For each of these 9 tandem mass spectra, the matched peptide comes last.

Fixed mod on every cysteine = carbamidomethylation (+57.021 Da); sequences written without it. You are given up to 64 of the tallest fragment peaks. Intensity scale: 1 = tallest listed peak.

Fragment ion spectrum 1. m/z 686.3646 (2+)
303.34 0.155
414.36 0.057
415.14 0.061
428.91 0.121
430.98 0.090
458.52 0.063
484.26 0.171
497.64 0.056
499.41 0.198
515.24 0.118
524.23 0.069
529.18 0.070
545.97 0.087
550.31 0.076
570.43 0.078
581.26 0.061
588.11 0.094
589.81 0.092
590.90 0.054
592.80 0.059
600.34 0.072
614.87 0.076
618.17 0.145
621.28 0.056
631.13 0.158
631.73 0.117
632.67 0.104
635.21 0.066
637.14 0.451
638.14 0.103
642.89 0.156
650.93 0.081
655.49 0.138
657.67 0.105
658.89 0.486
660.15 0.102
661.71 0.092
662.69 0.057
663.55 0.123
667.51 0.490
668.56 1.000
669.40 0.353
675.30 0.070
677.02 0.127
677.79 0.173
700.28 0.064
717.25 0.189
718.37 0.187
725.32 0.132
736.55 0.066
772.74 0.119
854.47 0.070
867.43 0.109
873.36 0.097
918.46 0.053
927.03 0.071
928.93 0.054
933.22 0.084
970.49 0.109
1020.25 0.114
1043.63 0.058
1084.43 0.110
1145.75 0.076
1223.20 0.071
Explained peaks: b5 = 499.41 | y5-H2O = 570.43 | b7 = 655.49 | y6-NH3 = 700.28 | y6 = 717.25 | y8 = 873.36 | y10 = 1043.63
Sequence: LSQGLGVEPTNTR [0.90]
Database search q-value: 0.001
Source protein: Ribosomal protein L19 (KP509_17G056200, A0A8T2SYG4)
Order not fixed by the main ion series: L1-Q3, G4-L5, G6-V7, E8-R13

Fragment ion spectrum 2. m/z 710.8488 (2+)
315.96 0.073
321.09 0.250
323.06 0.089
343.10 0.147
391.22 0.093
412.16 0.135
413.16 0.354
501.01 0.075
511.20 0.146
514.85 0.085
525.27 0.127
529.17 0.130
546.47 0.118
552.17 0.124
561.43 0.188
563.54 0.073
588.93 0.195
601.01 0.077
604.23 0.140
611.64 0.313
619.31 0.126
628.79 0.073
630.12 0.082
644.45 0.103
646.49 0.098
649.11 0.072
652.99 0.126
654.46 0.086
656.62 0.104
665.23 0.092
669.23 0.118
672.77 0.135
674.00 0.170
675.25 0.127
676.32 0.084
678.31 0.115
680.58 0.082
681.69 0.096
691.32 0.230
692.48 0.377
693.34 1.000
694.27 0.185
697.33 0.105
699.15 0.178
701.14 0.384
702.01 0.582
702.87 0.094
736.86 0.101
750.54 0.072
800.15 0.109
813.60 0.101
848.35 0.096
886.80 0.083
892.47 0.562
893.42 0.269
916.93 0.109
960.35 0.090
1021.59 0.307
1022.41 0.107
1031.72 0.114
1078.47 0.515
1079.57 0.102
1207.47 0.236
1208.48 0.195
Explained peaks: b3 = 343.10 | y3 = 391.22 | b4-H2O = 511.20 | b4 = 529.17 | y9++ = 604.23 | p-H2O++ = 702.01 | y7 = 892.47 | y7 isotope = 893.42 | y8 = 1078.47 | y8 isotope = 1079.57 | y9 = 1207.47 | y9 isotope = 1208.48
Sequence: NVEWPEQFPFK [0.90]
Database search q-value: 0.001
Source protein: Methyltransferase type 11 domain-containing protein (KP509_26G068200, A0A8T2RNP2)
Order not fixed by the main ion series: N1-V2, P5-F8, P9-K11

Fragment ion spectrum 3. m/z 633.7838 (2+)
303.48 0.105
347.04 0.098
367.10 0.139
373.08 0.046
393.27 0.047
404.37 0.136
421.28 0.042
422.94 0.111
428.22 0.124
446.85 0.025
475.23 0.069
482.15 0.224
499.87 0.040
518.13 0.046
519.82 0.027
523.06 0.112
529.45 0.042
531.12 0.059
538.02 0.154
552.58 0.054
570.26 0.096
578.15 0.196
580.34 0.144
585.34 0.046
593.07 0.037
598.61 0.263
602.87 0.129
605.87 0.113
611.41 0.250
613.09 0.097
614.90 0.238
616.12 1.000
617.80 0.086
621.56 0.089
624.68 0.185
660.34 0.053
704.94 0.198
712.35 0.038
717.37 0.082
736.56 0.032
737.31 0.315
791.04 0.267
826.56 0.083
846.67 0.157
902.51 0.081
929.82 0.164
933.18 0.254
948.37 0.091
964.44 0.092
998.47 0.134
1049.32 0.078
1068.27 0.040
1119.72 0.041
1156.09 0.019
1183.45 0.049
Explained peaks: y3 = 347.04 | a4 = 393.27 | y4 = 404.37 | b4 = 421.28 | p-H2O++ = 624.68 | y7 = 660.34 | b7-H2O = 717.37 | b10-H2O = 902.51 | y10 = 933.18 | b11 = 1049.32
Sequence: FGESGEQAGGEAK [0.90]
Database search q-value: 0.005
Source protein: Uncharacterized protein (KP509_04G044700, A0A8T2USI5)
Order not fixed by the main ion series: F1-E3, G5-E6, Q7-G9, A12-K13

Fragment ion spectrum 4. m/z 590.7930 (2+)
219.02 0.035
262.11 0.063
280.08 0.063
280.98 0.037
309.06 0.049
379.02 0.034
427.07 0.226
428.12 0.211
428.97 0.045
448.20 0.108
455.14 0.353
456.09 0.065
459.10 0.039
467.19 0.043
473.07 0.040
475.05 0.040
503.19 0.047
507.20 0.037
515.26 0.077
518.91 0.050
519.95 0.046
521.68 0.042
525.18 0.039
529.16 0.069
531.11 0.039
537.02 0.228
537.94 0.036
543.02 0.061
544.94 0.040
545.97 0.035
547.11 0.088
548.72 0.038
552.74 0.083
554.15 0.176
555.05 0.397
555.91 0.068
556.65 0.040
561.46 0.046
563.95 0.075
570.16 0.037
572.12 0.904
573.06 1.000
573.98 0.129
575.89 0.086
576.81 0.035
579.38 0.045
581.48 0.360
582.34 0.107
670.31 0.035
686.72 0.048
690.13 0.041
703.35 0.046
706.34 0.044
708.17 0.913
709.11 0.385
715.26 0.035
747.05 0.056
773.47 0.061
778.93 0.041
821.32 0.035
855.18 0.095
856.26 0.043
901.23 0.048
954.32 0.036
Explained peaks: y2 = 262.11 | y3 = 448.20 | b4-H2O = 455.14 | b4-H2O isotope = 456.09 | b4 = 473.07 | b5 = 570.16 | p-H2O++ = 581.48 | y5 = 708.17 | y5 isotope = 709.11 | b6-H2O = 715.26 | y6 = 855.18 | y6 isotope = 856.26 | y7 = 954.32
Sequence: EPVFPYWSR [0.98]
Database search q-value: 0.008
Order not fixed by the main ion series: E1-P2, S8-R9

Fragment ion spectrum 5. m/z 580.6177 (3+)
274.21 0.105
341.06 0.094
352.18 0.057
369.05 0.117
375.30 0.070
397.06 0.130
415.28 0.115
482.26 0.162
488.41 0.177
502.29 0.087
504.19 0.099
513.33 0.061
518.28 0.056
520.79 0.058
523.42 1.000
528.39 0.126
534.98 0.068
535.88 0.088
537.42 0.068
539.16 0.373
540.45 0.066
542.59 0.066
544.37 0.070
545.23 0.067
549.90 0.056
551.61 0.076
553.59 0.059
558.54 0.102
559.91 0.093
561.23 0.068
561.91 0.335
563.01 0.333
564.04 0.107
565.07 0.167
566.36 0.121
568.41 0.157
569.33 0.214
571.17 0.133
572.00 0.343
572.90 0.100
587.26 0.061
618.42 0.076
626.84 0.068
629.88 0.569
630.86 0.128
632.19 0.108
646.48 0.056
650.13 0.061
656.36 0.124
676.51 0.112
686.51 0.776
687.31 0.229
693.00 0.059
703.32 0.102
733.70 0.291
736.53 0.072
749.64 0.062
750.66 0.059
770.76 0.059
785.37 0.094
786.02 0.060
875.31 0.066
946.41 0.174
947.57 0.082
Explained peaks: y2 = 274.21 | b4 = 369.05 | b5 = 482.26 | y4 = 488.41 | b10++ = 504.19 | y14+++ = 523.42 | b11-H2O++ = 568.41 | y5-H2O = 569.33 | y5 = 587.26 | b12++ = 626.84 | y11++ = 629.88 | b13++ = 676.51 | y12++ = 686.51 | b14++ = 733.70
Sequence: DGPVITDHGNM(+15.99)VVDVR [0.90]
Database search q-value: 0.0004
Source protein: ribose-5-phosphate isomerase (KP509_19G031100, A0A8T2SIX5)
Order not fixed by the main ion series: D1-G2, P3-V4, T6-N10, V15-R16

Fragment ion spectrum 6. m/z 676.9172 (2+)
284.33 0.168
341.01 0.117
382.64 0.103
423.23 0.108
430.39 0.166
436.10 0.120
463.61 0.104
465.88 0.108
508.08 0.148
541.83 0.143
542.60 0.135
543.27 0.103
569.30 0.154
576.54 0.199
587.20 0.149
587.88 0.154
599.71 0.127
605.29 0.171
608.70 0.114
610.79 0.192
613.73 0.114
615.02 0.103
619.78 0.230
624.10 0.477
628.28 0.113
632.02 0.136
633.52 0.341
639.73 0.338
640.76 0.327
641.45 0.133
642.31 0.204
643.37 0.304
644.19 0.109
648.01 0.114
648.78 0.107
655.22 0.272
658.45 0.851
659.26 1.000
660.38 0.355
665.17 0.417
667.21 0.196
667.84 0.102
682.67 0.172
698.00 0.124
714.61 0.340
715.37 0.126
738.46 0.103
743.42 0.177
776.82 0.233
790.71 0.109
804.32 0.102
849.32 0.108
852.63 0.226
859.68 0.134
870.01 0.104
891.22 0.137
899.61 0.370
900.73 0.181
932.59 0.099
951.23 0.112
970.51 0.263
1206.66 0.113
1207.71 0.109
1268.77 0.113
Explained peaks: b3 = 284.33 | y4 = 430.39 | y7 = 643.37 | y7 isotope = 644.19 | y8 = 714.61 | b11 = 852.63 | y11 = 899.61 | y11 isotope = 900.73
Sequence: LGLVAGGAAAAAALVK [0.90]
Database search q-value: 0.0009
Source protein: Enoyl reductase (ER) domain-containing protein (KP509_03G028300, A0A8T2UYE3)
Order not fixed by the main ion series: L1-L3, V4-A5, G6-A8, A13-K16

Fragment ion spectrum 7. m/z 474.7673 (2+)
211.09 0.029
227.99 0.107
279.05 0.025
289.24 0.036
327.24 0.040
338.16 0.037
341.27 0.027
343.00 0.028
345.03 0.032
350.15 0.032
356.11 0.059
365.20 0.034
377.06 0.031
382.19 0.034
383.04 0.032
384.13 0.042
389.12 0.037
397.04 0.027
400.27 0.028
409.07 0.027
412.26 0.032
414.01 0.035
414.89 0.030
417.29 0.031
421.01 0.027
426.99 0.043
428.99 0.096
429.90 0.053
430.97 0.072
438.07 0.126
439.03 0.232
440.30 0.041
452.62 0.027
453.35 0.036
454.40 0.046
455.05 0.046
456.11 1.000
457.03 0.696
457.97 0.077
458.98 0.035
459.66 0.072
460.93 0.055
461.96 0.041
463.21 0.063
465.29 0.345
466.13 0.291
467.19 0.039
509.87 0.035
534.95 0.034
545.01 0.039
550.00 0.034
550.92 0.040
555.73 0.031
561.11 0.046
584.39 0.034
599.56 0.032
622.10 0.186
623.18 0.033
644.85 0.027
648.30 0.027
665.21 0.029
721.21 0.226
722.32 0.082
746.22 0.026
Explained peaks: b2-NH3 = 211.09 | b2 = 227.99 | y2 = 338.16 | b4 = 384.13 | y3 = 409.07 | y6 = 622.10 | y6 isotope = 623.18 | y7 = 721.21 | y7 isotope = 722.32
Sequence: INVGVGAYR [0.98]
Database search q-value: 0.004
Order not fixed by the main ion series: I1-N2, V5-G6, Y8-R9

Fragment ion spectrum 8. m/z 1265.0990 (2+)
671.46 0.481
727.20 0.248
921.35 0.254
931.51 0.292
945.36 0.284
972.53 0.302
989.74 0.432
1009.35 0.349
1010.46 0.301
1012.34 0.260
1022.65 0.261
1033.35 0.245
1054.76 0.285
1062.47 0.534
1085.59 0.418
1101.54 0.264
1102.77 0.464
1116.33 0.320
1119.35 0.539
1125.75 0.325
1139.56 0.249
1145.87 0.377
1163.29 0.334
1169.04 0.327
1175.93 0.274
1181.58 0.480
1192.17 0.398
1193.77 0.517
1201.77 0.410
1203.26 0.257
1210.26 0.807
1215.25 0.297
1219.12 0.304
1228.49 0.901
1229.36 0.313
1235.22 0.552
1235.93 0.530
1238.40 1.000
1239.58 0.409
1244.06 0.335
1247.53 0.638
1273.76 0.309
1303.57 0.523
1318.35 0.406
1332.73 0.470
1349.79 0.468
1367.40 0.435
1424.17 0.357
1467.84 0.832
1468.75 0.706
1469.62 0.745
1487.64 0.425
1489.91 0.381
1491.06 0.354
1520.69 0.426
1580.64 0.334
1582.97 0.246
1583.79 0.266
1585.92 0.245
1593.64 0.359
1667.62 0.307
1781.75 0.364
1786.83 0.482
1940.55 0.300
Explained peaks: a8 = 921.35 | b8-H2O = 931.51 | y9 = 1009.35 | b9 = 1062.47 | y11 = 1181.58 | y12 = 1238.40 | y12 isotope = 1239.58 | y14 = 1467.84 | y14 isotope = 1468.75 | b14 = 1520.69 | y15 = 1580.64
Sequence: ISEEEITFLTQGGDPYSDESALK [0.90]
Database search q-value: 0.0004
Source protein: fructokinase (KP509_12G042500, A0A8T2TL62)
Order not fixed by the main ion series: I1-F8, T10-Q11, G13-D14, P15-K23

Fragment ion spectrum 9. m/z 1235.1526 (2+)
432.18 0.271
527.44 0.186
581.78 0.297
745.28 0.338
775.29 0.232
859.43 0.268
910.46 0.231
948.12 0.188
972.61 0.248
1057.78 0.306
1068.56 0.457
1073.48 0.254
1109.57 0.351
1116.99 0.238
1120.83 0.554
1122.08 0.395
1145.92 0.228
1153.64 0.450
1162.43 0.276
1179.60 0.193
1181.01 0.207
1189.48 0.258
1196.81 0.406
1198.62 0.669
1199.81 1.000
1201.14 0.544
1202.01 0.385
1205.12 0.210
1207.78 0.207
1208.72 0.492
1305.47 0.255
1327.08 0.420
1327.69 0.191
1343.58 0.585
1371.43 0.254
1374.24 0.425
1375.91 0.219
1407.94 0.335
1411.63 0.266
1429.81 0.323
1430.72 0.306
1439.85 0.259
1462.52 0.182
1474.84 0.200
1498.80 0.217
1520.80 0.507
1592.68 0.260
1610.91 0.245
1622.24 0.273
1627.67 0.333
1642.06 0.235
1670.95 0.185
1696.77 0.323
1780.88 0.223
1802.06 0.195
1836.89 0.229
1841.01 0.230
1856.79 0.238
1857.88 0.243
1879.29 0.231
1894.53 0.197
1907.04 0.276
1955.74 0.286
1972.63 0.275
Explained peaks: y6 = 745.28 | y7 = 859.43 | y8 = 972.61 | b12-H2O = 1109.57 | y21++ = 1122.08 | y12 = 1429.81 | y12 isotope = 1430.72 | b16 = 1610.91 | y17 = 1856.79 | y17 isotope = 1857.88
Sequence: LLADSLGGEALSLEQLNTFQPPR [0.90]
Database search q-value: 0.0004
Source protein: shikimate dehydrogenase (NADP(+)) (KP509_02G050600, A0A8T2VDG0)
Order not fixed by the main ion series: A3-L6, G7-L11, S12-Q15, T18-R23

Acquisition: The sample is from Ceratopteris richardii. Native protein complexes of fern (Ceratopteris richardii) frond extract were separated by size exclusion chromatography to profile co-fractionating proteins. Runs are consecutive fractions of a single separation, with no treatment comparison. Frozen fronds powdered, extracted in Tris/NaCl/NP40 buffer, fractionated by SEC (BioSep SEC-s4000), SP3 bead digestion with trypsin, C18 desalting, Orbitrap Fusion data-dependent CID, 75 min gradient. The digestion used trypsin. Spectra from Orbitrap Fusion. The fragment scans are low resolution (about ±0.5 m/z).